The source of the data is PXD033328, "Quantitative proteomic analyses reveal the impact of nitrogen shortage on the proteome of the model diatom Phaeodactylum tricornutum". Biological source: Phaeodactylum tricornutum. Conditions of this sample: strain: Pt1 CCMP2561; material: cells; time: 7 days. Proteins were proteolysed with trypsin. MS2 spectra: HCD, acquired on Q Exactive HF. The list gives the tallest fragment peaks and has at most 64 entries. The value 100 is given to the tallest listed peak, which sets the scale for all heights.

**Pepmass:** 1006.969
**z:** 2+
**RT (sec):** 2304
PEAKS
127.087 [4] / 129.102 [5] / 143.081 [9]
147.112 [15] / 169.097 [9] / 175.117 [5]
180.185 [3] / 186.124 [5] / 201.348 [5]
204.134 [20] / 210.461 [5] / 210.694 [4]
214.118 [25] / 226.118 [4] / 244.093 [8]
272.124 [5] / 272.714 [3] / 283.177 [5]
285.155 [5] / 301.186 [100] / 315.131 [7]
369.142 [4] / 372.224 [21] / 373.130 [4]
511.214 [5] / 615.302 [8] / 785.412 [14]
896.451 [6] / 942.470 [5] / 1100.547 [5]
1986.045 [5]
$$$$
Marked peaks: 147.112 [y1+]; 204.134 [y2+]; 301.186 [y3+]; 372.224 [y4+]; 615.302 [y6+]; 785.412 [y8+]; 143.081 [b2+]; 214.118 [b3+]; 285.155 [b4+]; 129.102 [y1-H2O+]; 283.177 [y3-H2O+]; 896.451 [y9-NH3+]; 511.214 [b6-NH3+]; 186.124 [a3+]; 169.097 [internal AP]; 226.118 [internal APG]; 244.093 [internal EN]; 272.124 [internal AAE]; 315.131 [internal AEN]
Sequences that fit:
* AAAAENEEQWQGLNEAPGK: secure
Chemical formula: C85H129N25O32
Calculated mass: 2011.9235 Da
Share of listed intensity explained: 84%
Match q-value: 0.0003
Species: Phaeodactylum tricornutum